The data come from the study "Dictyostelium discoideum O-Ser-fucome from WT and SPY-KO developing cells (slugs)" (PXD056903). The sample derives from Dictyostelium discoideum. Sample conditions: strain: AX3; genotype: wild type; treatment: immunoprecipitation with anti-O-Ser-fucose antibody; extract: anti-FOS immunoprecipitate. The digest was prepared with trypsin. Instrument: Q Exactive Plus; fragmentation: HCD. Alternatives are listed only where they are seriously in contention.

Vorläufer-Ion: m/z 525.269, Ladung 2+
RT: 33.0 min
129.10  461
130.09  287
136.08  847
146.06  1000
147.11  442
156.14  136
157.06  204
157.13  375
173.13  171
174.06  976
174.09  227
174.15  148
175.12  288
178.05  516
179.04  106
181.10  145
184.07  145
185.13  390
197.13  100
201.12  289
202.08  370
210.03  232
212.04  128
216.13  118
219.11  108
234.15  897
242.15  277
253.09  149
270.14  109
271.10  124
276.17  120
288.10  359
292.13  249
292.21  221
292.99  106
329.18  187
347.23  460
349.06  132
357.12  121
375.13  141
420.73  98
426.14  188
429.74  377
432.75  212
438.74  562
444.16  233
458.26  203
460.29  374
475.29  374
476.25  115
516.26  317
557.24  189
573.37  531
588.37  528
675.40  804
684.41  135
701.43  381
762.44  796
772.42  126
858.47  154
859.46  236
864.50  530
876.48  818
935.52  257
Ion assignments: 146.06 is a1; 174.06 is b1; 234.15 is y2; 876.48 is y8; 675.40 is y6; 762.44 is y7; 438.74 is y8^2; 588.37 is y5; 129.10 is y1-H2O; 147.11 is y1; 429.74 is y8-H2O^2; 475.29 is y4; 202.08 is NS internal; 288.10 is b2; 516.26 is p-H2O^2; 201.12 is SL internal; 130.09 is y1-NH3; 242.15 is LQ internal; 859.46 is y8-NH3; 444.16 is b4-H2O; 174.09 is NS-CO internal; 458.26 is y4-NH3; 557.24 is b5-H2O; 329.18 is SLQ internal; 173.13 is SL-CO internal; 858.47 is y8-H2O; 184.07 is NS-H2O internal; 375.13 is b3; 357.12 is b3-H2O; 216.13 is y2-H2O
Peptide: [Acetyl]-MNSSLQISK (near certain, 99%)
PTMs: acetylation on the N-terminus
Formula: C43H76N12O16S
Explained intensity: 59%
Species: Dictyostelium discoideum
Precursor neutral mass: 1048.523 Da
Order taken from the database: Q6-I7